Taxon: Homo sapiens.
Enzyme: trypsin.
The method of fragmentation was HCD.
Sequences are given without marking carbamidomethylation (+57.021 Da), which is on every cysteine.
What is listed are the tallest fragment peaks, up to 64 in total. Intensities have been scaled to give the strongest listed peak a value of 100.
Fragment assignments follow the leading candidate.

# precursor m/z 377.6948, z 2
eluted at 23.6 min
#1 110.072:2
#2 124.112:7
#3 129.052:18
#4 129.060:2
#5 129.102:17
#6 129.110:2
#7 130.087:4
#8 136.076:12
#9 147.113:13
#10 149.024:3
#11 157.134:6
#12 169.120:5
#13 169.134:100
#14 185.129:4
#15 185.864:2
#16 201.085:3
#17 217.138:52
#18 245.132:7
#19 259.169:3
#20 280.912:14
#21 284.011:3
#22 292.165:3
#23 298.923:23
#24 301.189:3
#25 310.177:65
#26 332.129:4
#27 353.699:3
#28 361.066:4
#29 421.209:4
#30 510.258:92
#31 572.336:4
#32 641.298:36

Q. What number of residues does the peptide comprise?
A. 6 residues long.

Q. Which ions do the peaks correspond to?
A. 129.10 -> y(1)-18, 130.09 -> y(1)-17, 136.08 -> immonium Y, 147.11 -> y(1), 201.09 -> internal AE, 217.14 -> a(2), 245.13 -> b(2), 292.17 -> y(2)-18, 310.18 -> y(2), 332.13 -> internal MAE, 421.21 -> y(3)-18, 510.26 -> y(4), 641.30 -> y(5)

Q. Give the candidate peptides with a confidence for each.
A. LMAEYK
Est. probability: 95%

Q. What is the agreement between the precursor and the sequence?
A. The calculated m/z equals 377.6938; accordingly, the error equals +2.6 ppm.

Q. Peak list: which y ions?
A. y1, y2, y4 and y5.

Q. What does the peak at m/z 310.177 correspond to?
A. Identity of m/z 310.177: y(2) - the last 2 residues (YK), charge 1+.

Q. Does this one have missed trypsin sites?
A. Count: 0.